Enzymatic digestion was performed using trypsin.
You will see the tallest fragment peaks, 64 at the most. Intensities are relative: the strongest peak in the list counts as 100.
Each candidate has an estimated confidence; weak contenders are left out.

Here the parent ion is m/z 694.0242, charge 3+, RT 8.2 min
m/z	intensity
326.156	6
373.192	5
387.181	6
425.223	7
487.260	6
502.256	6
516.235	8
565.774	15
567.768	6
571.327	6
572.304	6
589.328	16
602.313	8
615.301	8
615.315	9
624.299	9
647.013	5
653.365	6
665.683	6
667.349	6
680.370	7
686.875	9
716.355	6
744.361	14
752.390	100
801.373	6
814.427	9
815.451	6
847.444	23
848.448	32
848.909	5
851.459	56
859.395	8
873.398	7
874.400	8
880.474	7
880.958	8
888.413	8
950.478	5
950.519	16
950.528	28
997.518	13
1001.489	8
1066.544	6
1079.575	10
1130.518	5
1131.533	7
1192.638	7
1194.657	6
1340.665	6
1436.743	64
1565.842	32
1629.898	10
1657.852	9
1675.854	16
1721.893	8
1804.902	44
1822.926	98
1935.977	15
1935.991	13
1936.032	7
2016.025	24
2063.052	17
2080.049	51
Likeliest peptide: SGIEEKPM[+15.9949]IEVVYQGEKK
Confidence: confident, 99%
Runners-up: none close
Modifications: oxidation on M8
Calculated mass: 2079.0558 Da
Precursor error: -2.4 ppm
Backbone bonds with an ion: 11 of 17
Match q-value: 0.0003
Precursor neutral mass: 2079.051 Da
Order not shown by the fragments: S1-G2, P7-M8, Q14-K18
Explained peaks: int KPM[+15.9949] = 373.192, b4 = 387.181, b5 = 516.235, b10++ = 565.774, y5-H2O = 571.327, y5-NH3 = 572.304, y5 = 589.328, b11++ = 615.301, y6 = 752.390, y14++ = 847.444, y7 = 851.459, b8 = 888.413, y8 = 950.528, b9 = 1001.489, b10-CH4SO = 1066.544, y9 = 1079.575, b10 = 1130.518, y10 = 1192.638, y12 = 1436.743, y14-H2O = 1675.854, y15-H2O = 1804.902, y15 = 1822.926, y16 = 1935.991, precursor = 2080.049